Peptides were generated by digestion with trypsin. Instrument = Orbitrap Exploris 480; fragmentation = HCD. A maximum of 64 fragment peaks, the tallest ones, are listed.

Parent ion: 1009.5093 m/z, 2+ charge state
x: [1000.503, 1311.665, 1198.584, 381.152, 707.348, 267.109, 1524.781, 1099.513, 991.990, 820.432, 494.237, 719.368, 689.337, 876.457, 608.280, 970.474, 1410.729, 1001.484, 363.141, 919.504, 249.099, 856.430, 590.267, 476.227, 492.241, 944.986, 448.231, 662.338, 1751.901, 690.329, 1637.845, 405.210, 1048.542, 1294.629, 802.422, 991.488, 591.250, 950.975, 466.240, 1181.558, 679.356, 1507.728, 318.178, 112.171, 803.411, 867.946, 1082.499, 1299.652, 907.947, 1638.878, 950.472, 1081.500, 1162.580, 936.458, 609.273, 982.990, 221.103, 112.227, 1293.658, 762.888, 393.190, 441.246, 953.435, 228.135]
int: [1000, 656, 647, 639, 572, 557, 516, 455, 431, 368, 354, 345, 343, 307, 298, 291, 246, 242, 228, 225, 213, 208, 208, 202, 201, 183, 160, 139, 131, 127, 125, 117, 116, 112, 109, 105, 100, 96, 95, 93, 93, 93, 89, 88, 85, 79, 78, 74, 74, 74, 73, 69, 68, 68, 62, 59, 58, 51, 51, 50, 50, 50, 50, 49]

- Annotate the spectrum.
  y3 at 318.178 | y4 at 405.210 | y5 at 492.241 | y8 at 719.368 | y9 at 856.430 | y10 at 970.474 | y11 at 1099.513 | y12 at 1198.584 | y13 at 1311.665 | y14 at 1410.729 | y15 at 1524.781 | y15++ at 762.888 | y17 at 1751.901 | y17++ at 876.457 | y18++ at 944.986 | b2 at 267.109 | b3 at 381.152 | b4 at 494.237 | b5 at 608.280 | b6 at 707.348 | b7 at 820.432 | b8 at 919.504 | b9 at 1048.542 | b10 at 1162.580 | b11 at 1299.652 | b17++ at 907.947 | b18++ at 936.458 | y10-NH3 at 953.435 | y11-H2O at 1081.500 | y11-NH3 at 1082.499 | y12-NH3 at 1181.558 | y13-H2O at 1293.658 | y13-NH3 at 1294.629 | y17-NH3++ at 867.946 | b2-H2O at 249.099 | b3-H2O at 363.141 | b4-H2O at 476.227 | b5-H2O at 590.267 | b5-NH3 at 591.250 | b6-H2O at 689.337 | b6-NH3 at 690.329 | b7-H2O at 802.422 | b7-NH3 at 803.411 | a4 at 466.240 | a6 at 679.356 | precursor-H2O++ at 1000.503 | int NI at 228.135 | int NINV at 441.246

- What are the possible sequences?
  EHNINVIVENHGGLSSNGK (prob. 0.99)

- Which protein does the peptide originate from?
  Xylose isomerase domain-containing protein TIM barrel (Celly_1666, F0RAT4, Cellulophaga lytica), residues 194 to 212.